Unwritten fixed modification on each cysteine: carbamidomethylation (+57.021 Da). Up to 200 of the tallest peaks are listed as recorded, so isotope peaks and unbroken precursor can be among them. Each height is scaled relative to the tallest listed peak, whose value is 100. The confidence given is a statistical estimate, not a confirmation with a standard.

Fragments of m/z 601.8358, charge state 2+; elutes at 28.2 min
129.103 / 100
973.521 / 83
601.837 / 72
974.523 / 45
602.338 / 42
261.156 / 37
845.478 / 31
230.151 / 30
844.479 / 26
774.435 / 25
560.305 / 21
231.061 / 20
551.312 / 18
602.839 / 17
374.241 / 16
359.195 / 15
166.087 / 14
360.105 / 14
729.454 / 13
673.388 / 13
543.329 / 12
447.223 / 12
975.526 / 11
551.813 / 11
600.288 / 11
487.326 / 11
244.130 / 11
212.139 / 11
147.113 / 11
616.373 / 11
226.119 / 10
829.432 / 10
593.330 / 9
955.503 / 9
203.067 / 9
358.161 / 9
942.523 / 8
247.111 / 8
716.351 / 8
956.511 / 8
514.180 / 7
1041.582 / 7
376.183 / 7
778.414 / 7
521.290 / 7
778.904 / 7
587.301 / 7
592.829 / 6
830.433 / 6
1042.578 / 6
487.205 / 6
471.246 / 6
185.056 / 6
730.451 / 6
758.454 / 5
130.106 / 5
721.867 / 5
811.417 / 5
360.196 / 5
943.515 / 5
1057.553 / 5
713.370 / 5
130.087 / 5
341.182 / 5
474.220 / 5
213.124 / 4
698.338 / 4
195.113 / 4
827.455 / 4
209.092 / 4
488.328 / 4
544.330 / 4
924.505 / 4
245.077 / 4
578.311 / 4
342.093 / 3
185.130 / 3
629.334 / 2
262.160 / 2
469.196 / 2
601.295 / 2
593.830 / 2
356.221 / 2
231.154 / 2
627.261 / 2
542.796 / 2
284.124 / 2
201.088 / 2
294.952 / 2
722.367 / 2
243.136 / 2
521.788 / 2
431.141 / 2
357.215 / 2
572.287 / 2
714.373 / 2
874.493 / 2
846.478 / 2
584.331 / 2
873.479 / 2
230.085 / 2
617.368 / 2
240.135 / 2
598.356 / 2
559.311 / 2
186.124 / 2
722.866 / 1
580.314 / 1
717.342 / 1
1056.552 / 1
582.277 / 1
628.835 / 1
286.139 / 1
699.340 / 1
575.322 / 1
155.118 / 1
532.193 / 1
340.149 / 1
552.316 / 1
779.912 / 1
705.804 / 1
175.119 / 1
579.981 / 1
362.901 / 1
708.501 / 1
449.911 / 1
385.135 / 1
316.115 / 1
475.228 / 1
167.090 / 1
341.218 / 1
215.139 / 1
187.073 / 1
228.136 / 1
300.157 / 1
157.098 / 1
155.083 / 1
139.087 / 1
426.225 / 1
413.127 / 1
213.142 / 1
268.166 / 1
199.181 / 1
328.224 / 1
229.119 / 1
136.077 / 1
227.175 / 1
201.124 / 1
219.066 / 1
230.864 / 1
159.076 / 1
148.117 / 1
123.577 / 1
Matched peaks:
- 147.113: y(1) +K
- 261.156: y(2) +N
- 374.241: y(3) +I
- 487.326: y(4) +L
- 616.373: y(5) +E
- 729.454: y(6) +L
- 844.479: y(7) +D
- 973.521: y(8) +E
- 551.312: y(9)++ +K
- 230.151: b(2) +TK
- 359.195: b(3) +E
- 474.220: b(4) +D
- 587.301: b(5) +L
- 716.351: b(6) +E
- 829.432: b(7) +L
- 942.523: b(8) +I
- 1056.552: b(9) +N
- 129.103: y(1)-H2O
- 130.087: y(1)-NH3
- 244.130: y(2)-NH3
- 357.215: y(3)-NH3
- 598.356: y(5)-H2O
- 356.221: y(6)-H2O++
- 827.455: y(7)-NH3
- 955.503: y(8)-H2O
- 542.796: y(9)-NH3++
- 212.139: b(2)-H2O
- 213.124: b(2)-NH3
- 341.182: b(3)-H2O
- 698.338: b(6)-H2O
- 811.417: b(7)-H2O
- 924.505: b(8)-H2O
- 559.311: a(5)
- 592.829: p-H2O++
- 593.330: p-NH3++
- 601.837: p++
- 199.181: int(LI-CO)
- 201.124: int(DL-CO)
- 215.139: int(LE-CO)
- 227.175: int(LI)
- 228.136: int(IN)
- 229.119: int(DL)
- 243.136: int(LE)
- 245.077: int(ED)
- 340.149: int(EDL-H2O)
- 341.218: int(LIN)
- 358.161: int(EDL)
- 471.246: int(DLEL)
- 487.205: int(EDLE)
- 130.106: y(1)-H2O isotope
- 148.117: y(1) isotope
- 213.142: b(2)-H2O isotope
- 231.154: b(2) isotope
- 262.160: y(2) isotope
- 360.196: b(3) isotope
- 488.328: y(4) isotope
- 551.813: y(9)++ isotope
- 552.316: y(9)++ 2nd isotope
- 593.830: p-NH3++ isotope
- 602.338: p++ isotope
- 602.839: p++ 2nd isotope
- 699.340: b(6)-H2O isotope
- 730.451: y(6) isotope
- 830.433: b(7) isotope
- 956.511: y(8)-H2O isotope
- 974.523: y(8) isotope
- 975.526: y(8) 2nd isotope
Peptide matches: {"TKEDLELINK": "confident, 99%"}
Modifications: none; Explained intensity: 67%; Cleavages seen: 9 of 9; Neutral mass: 1201.657 Da; Order not shown by the fragments: none

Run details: The sample was obtained from Homo sapiens. Fragmentation mode: HCD.